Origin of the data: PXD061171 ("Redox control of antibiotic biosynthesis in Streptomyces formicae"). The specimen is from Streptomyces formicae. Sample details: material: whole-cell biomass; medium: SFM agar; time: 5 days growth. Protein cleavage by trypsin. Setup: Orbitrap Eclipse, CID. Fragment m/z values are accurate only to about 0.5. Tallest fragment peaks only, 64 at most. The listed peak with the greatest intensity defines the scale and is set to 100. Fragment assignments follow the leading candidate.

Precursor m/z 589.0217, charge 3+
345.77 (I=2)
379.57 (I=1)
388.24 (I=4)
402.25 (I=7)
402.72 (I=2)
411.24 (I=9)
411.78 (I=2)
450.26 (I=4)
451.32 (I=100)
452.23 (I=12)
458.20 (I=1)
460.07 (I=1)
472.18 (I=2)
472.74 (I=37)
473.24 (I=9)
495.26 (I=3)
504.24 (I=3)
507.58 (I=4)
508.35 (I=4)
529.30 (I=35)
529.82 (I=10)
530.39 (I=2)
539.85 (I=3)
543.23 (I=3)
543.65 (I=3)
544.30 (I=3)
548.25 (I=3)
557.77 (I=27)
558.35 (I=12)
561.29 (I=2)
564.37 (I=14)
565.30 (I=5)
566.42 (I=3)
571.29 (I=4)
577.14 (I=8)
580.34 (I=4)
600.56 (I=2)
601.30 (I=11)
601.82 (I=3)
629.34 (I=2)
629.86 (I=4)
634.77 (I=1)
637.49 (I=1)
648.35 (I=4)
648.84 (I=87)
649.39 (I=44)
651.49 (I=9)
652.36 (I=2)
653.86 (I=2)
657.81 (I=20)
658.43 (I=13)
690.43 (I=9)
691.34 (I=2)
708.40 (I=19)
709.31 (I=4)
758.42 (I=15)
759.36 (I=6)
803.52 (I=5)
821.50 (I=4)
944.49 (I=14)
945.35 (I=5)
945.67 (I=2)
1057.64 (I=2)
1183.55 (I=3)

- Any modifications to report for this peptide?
  Yes; a TMTpro tag on the N-terminus and a TMTpro tag on K11.

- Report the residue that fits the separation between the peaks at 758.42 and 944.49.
  The gap comes to 186.07. The residue that fits is tryptophan (W), residue mass 186.08.

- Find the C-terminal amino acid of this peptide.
  Residue: lysine (K).

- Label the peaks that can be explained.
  {"451.32": "y1 +K(tmtpro)", "564.37": "y2 +L", "651.49": "y3 +S", "708.40": "y4 +G", "821.50": "y5 +L", "411.24": "y5++", "504.24": "y6++ +W", "548.25": "b3 +(tmtpro)-AGD", "758.42": "b5 +PL", "944.49": "b6 +W", "472.74": "b6++", "1057.64": "b7 +L", "529.30": "b7++", "557.77": "b8++ +G", "601.30": "b9++ +S", "657.81": "b10++ +L", "690.43": "y4-H2O", "803.52": "y5-H2O", "402.25": "y5-H2O++", "495.26": "y6-H2O++", "648.84": "b10-H2O++", "452.23": "y1 M+1", "565.30": "y2 M+1", "652.36": "y3 M+1", "691.34": "y4-H2O M+1", "709.31": "y4 M+1", "759.36": "b5 M+1", "945.35": "b6 M+1"}

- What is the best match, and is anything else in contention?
  1) (tmtpro)-AGDPLWLGSLK(tmtpro) (confidence 99%)

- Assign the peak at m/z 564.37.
  m/z 564.37: y2, the last 2 residues (LK), charge 1+.

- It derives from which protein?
  Malonyl CoA-acyl carrier protein transacylase (KY5_7337, A0A291QLM9), residues 5306 to 5316.

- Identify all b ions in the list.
  b3, b5, b6, b7, b8, b9 and b10.

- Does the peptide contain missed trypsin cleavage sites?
  No, none.